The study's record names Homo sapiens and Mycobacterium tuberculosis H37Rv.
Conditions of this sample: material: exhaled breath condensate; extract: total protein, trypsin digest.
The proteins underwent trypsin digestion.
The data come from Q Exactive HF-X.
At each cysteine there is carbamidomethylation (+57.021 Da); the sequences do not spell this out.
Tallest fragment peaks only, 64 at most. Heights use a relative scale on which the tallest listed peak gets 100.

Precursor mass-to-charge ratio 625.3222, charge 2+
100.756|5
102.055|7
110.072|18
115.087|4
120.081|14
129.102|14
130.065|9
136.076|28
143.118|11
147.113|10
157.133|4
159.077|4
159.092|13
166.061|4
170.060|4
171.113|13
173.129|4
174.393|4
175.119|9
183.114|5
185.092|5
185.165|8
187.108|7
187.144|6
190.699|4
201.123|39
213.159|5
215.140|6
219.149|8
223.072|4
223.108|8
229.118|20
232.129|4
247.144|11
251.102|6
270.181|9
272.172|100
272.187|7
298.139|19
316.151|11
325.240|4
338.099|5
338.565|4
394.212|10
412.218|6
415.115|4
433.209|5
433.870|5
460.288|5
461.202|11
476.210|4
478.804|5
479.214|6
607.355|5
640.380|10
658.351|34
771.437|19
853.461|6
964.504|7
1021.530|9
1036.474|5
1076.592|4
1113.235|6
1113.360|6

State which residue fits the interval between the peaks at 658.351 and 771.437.
The observed gap, 113.086, agrees with the residue mass of leucine or isoleucine (L/I), 113.084.

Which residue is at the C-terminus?
Residue: arginine (R).

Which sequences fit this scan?
1. DLSYIGTLDPR [0.99]

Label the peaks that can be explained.
* 272.172 = y2
* 201.123 = a2
* 658.351 = y6
* 136.076 = Imm-Y
* 229.118 = b2
* 771.437 = y7
* 298.139 = b3-H2O
* 171.113 = IG internal
* 461.202 = b4-H2O
* 143.118 = IG-CO internal
* 316.151 = b3
* 1021.530 = y9
* 175.119 = y1
* 223.108 = SY-CO internal
* 215.140 = TL internal
* 251.102 = SY internal
* 479.214 = b4
* 187.144 = TL-CO internal
* 159.077 = GT internal

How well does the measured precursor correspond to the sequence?
Calc. m/z 625.3248, error -4.1 ppm.

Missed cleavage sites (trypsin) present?
The peptide contains none.